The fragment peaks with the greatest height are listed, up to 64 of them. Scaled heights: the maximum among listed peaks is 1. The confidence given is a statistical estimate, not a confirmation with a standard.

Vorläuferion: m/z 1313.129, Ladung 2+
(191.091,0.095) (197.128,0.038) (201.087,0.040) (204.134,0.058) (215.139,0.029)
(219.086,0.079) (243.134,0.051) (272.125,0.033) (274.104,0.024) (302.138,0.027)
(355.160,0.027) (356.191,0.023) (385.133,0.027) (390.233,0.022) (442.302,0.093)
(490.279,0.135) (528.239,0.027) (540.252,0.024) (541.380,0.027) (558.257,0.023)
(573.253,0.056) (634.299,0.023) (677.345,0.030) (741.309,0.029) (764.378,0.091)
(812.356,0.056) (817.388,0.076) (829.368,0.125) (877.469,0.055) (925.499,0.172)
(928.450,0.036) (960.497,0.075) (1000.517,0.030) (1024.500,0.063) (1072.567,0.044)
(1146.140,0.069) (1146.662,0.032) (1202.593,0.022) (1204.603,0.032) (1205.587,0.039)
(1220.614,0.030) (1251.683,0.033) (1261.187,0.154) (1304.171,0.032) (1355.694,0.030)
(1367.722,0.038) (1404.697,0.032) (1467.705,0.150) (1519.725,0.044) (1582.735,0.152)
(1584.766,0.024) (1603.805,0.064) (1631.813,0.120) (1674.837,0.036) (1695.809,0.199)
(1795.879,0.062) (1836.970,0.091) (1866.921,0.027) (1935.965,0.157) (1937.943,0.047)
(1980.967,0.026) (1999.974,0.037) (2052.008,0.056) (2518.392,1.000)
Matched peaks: y2 +GK = 204.134; y4 +SV = 390.233; y7 +GET = 677.345; y8 +S = 764.378; y9 +L = 877.469; y10 +M(ox) = 1024.500; y15 = 1467.705; y16 +D = 1582.735; y17 +I = 1695.809; b2 +AE = 201.087; b3 +A = 272.125; b6 +SDV = 573.253; b9 +ANA = 829.368; b10 +V = 928.450; y10-CH4SO = 960.497; y17-CH4SO = 1631.813; b8-NH3 = 741.309; b9-NH3 = 812.356; b19-CH4SO = 1795.879; internal ASD = 274.104; internal VANA = 356.191
Ranked matches:
1) AEASDVANAVIDGTDAVM(ox)LSGETSVGK selected as M+2 - 99%
PTMs: oxidation on M18
Calculated monoisotopic mass: 2622.2331 Da
Matched intensity: 32%
Bonds covered: 13 of 26
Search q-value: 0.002
Observed mass: 2624.243 Da (M+2 peak)
Order not fixed by the main ion series: A1-E2, S4-V6, A7-A9, G13-V17, G21-T23, S24-V25, G26-K27

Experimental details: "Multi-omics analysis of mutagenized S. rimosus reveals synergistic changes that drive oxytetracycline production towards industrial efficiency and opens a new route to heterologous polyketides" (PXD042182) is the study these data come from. Organism(s): Streptomyces rimosus subsp. rimosus. Proteolysis was carried out with trypsin. Mass spectrometer used: Q Exactive HF. Processing: isotope clusters collapsed and converted to charge 1; other peaks left as measured.